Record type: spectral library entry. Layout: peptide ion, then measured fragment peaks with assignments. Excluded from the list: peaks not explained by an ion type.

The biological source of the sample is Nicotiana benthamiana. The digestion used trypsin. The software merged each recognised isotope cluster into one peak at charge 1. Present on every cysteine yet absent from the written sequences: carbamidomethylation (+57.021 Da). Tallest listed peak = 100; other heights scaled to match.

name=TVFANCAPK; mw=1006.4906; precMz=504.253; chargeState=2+
Mass  Abundance  annotation
120.081  29  imm. F
129.102  23  y1-H2O
130.086  11  y1-NH3
147.113  17  y1
173.128  100  a2
201.123  54  b2
238.118  9  y4++
244.166  15  y2
589.275  12  y5
660.311  19  y6
807.382  72  y7
Reliability: secure, 99%

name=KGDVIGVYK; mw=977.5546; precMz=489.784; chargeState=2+
Mass  Abundance  annotation
129.102  99  y1-H2O
130.086  27  y1-NH3
136.076  59  imm. Y
147.113  72  y1
169.097  9  b2-NH3
310.176  28  y2
331.198  100  y6-NH3++
466.265  14  y4
579.351  11  y5
669.392  25  b7
793.445  11  y7
832.455  13  b8
850.466  57  y8
Reliability: secure, 99%

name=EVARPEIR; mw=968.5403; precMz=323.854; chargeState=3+
Mass  Abundance  annotation
102.055  4  a1
112.087  7  imm. R-NH3
158.092  2  y1-NH3
175.119  15  y1
201.123  6  a2
211.107  3  b2-H2O
219.627  5  b4-H2O++
228.145  6  int. AR
282.145  4  b3-H2O
288.203  18  y2
362.216  2  y6-H2O++
389.213  1  b7-H2O++
399.235  2  y3-H2O
417.244  3  y3
438.246  6  b4-H2O
454.241  7  int. ARPE
514.298  32  y4
670.399  29  y5
741.436  100  y6
840.505  9  y7
Reliability: secure, 99%

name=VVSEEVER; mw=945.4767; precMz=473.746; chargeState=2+
Mass  Abundance  annotation
102.055  2  imm. E
158.092  1  y1-NH3
171.149  50  a2
175.119  11  y1
189.087  2  int. SE-CO
199.144  17  b2
201.123  4  int. EV-CO
217.081  2  int. SE
229.118  2  int. EV
287.135  3  y2-NH3
304.161  1  y2
346.125  1  int. SEE
403.230  4  y3
532.272  8  y4
661.314  7  y5
730.335  1  y6-H2O
731.320  1  y6-NH3
748.346  100  y6
829.403  2  y7-H2O
847.414  13  y7
Reliability: secure, 99%

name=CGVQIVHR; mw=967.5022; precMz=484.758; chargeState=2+
Mass  Abundance  annotation
101.071  11  imm. Q
110.071  10  imm. H
133.043  25  a1
175.119  57  y1
190.064  7  a2
218.059  51  b2
228.134  6  int. VQ
242.149  17  int. QI
289.133  21  a3
312.177  28  y2
317.128  52  b3
411.246  50  y3
445.186  13  b4
475.754  12  parent-H2O++
524.330  54  y4
558.270  5  b5
635.363  17  y5-NH3
652.388  100  y5
751.455  33  y6
808.478  30  y7
968.506  52  parent
Reliability: secure, 99%